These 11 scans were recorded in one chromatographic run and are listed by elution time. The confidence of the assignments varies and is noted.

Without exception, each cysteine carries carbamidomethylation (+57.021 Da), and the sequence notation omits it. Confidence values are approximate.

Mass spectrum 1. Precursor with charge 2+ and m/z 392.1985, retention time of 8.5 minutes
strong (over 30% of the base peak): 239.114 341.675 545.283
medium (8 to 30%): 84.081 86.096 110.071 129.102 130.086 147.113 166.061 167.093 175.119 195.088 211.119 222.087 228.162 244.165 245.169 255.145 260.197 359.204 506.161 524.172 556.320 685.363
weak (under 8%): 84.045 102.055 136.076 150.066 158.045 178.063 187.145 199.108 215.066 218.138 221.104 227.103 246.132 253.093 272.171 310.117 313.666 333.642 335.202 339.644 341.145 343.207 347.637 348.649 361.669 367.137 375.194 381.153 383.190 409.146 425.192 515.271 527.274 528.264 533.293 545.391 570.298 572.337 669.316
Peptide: unknown

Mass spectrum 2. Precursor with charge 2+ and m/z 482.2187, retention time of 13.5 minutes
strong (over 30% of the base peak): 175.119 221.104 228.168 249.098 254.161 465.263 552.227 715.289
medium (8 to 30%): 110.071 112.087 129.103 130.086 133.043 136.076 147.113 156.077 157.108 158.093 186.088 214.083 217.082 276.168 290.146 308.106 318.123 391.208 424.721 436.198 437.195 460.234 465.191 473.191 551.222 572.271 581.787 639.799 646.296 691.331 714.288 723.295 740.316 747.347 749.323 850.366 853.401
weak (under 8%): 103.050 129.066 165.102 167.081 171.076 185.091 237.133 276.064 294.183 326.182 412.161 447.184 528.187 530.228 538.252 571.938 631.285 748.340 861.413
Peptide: TGNEQVCR
Match probability: 40%
Labelled peaks:
175.119 → y1 +R
691.331 → y5
530.228 → b5
157.108 → y1-18
158.093 → y1-17
318.123 → y2-17
112.087 → R-17 immonium
133.043 → C(cam) immonium

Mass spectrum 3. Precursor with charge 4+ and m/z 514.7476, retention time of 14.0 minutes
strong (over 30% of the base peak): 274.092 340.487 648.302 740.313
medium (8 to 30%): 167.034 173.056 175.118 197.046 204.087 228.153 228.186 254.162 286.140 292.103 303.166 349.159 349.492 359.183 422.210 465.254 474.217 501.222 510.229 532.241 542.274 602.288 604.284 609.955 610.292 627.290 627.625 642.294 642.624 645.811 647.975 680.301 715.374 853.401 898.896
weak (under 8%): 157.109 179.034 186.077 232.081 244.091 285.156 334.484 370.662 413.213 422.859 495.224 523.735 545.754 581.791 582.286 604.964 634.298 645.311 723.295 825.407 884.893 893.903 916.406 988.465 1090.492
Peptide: not identified

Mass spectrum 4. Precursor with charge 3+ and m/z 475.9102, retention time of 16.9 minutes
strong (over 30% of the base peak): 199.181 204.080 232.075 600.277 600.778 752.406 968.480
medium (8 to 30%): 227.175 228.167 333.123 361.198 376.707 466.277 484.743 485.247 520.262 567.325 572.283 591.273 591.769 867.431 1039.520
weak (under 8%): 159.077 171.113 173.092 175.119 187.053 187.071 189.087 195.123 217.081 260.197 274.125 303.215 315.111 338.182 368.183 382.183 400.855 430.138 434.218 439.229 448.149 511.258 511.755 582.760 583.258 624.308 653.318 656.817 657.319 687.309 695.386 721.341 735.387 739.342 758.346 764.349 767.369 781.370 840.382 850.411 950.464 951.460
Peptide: no reliable match

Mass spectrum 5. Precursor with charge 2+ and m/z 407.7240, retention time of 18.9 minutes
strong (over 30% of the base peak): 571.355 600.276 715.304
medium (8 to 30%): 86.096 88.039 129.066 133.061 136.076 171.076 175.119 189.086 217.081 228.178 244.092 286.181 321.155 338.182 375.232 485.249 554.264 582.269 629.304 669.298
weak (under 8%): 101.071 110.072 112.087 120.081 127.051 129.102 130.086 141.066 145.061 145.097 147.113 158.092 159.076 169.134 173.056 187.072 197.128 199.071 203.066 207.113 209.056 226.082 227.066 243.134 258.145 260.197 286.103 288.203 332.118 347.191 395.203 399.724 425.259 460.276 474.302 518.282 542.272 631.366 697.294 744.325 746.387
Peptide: DQPVSLR
Match probability: 90%
Labelled peaks:
175.119 → y1 +R
288.203 → y2 +L
375.232 → y3 +S
474.302 → y4 +V
571.355 → y5 +P
286.181 → y5(2+)
244.092 → b2 +DQ
158.092 → y1-17
226.082 → b2-18
227.066 → b2-17
88.039 → a1
86.096 → L/I immonium
101.071 → Q immonium
112.087 → R-17 immonium

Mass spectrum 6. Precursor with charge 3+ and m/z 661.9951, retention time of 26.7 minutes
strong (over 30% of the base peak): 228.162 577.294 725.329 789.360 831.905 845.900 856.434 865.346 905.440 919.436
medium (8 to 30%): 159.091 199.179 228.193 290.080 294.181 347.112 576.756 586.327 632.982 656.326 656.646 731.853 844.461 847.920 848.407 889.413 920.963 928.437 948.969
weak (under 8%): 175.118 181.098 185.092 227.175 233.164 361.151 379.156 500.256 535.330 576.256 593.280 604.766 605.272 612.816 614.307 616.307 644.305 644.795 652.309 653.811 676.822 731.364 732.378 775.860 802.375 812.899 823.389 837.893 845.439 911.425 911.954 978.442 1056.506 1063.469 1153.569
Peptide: SGQSCYRPLREDQLFK
Match probability: 75%
Labelled peaks:
294.181 → y2 +FK
535.330 → y4 +QL
856.434 → y13(2+)
948.969 → y15(2+) +GQ
632.982 → y15(3+)
725.329 → b12(2+)
789.360 → b13(2+) +Q
845.900 → b14(2+) +L
919.436 → b15(2+) +F
847.920 → y13-17(2+)
911.954 → y14-17(2+)
656.326 → precursor-17(3+)

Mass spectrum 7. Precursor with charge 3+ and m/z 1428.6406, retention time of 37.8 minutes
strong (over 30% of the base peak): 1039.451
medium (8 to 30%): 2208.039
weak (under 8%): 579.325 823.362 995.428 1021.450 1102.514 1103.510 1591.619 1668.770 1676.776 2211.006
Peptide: none found

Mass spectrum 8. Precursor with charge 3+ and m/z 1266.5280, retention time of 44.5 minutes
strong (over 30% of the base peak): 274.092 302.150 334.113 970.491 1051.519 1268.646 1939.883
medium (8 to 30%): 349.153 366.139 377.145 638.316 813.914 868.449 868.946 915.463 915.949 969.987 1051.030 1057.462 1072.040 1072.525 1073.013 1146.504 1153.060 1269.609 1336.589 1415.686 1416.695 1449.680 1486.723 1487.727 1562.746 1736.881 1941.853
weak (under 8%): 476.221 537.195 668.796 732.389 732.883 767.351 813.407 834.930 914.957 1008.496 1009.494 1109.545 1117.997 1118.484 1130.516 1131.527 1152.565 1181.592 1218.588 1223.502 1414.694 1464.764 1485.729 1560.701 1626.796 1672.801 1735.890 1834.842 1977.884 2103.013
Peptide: no peptide assigned

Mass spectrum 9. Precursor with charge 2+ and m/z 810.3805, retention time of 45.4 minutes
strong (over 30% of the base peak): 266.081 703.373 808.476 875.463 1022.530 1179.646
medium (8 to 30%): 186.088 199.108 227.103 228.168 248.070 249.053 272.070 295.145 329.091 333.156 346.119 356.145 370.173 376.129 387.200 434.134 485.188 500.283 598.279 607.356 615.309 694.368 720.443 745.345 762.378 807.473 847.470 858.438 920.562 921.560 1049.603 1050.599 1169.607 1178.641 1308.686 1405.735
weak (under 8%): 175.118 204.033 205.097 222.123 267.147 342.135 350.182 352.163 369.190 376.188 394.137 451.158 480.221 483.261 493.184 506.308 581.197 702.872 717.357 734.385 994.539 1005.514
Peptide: no reliable match
Several fragments fit a peptide of similar m/z: VDPEEELSLTFALR (2+, m/z 809.92): y1 175.118, y4 506.308, y5 607.356, y6 720.443, y7 807.473, y8 920.562, y9 1049.603, y10 1178.641

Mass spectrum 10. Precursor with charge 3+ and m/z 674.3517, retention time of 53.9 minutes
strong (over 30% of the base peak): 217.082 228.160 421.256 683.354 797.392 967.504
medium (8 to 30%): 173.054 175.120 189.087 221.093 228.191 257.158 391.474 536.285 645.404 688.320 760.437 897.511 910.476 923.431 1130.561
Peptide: none found

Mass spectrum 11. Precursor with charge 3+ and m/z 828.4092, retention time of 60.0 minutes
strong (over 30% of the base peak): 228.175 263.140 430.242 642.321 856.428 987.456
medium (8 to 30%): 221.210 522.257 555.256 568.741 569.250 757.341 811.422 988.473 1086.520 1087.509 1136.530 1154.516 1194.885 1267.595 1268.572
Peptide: no confident match

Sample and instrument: Species sampled: Equus caballus. Sample conditions: material: seminal plasma. The digest was prepared with trypsin. Recorded with HCD fragmentation (instrument: Q Exactive HF).